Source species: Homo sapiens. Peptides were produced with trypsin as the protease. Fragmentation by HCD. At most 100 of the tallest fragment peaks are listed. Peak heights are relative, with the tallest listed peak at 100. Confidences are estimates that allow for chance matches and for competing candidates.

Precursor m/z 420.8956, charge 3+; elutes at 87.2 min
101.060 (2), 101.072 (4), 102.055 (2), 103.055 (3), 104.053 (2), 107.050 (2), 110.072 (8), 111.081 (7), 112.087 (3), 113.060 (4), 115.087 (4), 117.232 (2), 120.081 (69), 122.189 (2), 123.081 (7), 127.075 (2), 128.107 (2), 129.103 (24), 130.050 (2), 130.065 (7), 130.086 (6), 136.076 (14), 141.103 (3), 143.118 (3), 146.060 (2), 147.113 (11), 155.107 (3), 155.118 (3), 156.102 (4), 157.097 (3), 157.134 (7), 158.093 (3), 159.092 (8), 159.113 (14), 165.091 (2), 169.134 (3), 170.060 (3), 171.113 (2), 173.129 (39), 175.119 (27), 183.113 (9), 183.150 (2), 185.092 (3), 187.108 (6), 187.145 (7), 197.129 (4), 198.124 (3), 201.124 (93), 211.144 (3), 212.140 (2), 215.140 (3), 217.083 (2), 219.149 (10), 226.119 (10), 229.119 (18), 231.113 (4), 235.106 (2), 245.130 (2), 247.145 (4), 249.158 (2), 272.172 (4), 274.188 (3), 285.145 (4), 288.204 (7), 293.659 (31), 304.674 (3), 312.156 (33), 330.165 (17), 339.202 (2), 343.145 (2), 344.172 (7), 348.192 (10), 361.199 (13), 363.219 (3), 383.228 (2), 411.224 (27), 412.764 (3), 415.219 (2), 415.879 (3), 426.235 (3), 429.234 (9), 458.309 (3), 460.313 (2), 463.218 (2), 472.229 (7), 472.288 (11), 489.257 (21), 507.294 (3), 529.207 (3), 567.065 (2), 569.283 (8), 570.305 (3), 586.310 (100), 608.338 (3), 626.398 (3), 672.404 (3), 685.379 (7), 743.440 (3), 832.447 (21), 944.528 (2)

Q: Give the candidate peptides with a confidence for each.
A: DITVFVPQWR - 0.99

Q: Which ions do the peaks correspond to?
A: 101.072 [imm. Q] | 112.087 [imm. R-NH3] | 120.081 [imm. F] | 158.093 [y1-NH3] | 159.092 [imm. W] | 169.134 [int. VP-CO] | 175.119 [y1] | 187.145 [int. IT-CO] | 197.129 [int. VP] | 198.124 [int. PQ-CO] | 201.124 [a2] | 215.140 [int. IT] | 219.149 [int. VF-CO] | 226.119 [int. PQ] | 229.119 [b2] | 245.130 [y3++] | 247.145 [int. VF] | 285.145 [y4-NH3++] | 293.659 [y4++] | 312.156 [b3-H2O] | 330.165 [b3] | 344.172 [y2-NH3] | 348.192 [int. TVF] | 361.199 [y2] | 411.224 [b4-H2O] | 415.219 [parent-NH3+++] | 429.234 [b4] | 472.229 [y3-NH3] | 489.257 [y3] | 569.283 [y4-NH3] | 586.310 [y4] | 685.379 [y5] | 832.447 [y6]

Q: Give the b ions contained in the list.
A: b2, b3 and b4.

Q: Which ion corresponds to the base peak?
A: Ion y4 is the peak at m/z 586.310: the last 4 residues (PQWR), charge 1+.